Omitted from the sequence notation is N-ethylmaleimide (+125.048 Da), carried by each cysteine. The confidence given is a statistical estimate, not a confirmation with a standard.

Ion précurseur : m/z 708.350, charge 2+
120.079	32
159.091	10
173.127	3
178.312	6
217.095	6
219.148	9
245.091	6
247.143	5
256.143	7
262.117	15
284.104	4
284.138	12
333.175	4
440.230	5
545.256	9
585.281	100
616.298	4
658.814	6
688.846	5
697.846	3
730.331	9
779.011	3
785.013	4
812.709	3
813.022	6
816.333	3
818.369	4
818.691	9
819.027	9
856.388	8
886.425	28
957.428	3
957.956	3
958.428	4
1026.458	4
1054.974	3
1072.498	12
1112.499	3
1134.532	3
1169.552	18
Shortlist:
#1 VFPWGVNAPDEGK (confidence 99%)
Chemical formula: C66H94N16O19 | Calculated monoisotopic mass: 1414.6881 Da | Explained intensity: 69% | Backbone bonds with an ion: 8 of 12 | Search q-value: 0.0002 | Residues the ladder does not order: G5-V6, P9-D10, E11-K13
What each peak is:
* 585.28 = y11^2
* 120.08 = imm(F)
* 886.43 = y9
* 1169.55 = y11
* 1072.50 = y10
* 284.14 = int. PW
* 159.09 = imm(W)
* 730.33 = y7
* 545.26 = y5
* 219.15 = a2
* 256.14 = int. PW-CO
* 658.81 = y12^2
* 440.23 = int. PWGV
* 247.14 = b2
* 333.18 = y3
* 616.30 = y6

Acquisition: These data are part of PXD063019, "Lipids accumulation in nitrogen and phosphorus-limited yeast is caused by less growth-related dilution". The study's record names Yarrowia lipolytica and Rhodotorula toruloides. Sample conditions: strain: IFO0880; material: cells; method: label-free data-dependent acquisition, Orbitrap Fusion Lumos. Cleavage enzyme: trypsin. Fragmentation technique: HCD.